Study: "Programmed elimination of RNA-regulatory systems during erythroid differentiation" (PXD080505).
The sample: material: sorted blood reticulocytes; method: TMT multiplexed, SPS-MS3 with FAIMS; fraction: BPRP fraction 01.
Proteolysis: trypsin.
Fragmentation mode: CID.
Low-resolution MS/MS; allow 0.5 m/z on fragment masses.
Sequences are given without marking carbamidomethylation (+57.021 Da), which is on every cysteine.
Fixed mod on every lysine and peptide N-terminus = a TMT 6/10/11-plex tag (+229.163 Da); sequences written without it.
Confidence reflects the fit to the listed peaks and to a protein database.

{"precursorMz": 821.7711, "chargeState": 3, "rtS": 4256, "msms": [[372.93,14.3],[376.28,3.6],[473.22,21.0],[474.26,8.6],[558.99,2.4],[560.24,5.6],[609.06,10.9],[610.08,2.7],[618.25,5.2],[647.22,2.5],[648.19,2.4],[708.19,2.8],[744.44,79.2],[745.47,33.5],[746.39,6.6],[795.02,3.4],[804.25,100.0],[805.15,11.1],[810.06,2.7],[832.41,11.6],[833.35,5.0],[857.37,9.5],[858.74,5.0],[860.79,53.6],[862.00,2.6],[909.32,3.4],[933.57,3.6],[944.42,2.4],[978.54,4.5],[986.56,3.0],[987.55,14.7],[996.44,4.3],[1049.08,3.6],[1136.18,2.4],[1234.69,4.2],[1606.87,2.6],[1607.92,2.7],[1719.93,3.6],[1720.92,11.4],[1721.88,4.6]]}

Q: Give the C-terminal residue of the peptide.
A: Lysine, written K.

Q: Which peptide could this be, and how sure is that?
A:
#1 ELNFVTDSVDQELPSSPK, firm

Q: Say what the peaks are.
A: 804.25 -> b12++, 744.44 -> y5, 860.79 -> b13++, 745.47 -> y5 M+1, 473.22 -> y2, 372.93 -> y5++, 832.41 -> b5, 609.06 -> b9-H2O++, 857.37 -> y6, 474.26 -> y2 M+1, 560.24 -> y3, 833.35 -> b5 M+1, 1234.69 -> b9, 933.57 -> b6, 1719.93 -> b13, 376.28 -> y1, 795.02 -> b12-H2O++, 986.56 -> y7, 1607.92 -> b12 M+1, 1606.87 -> b12, 647.22 -> y4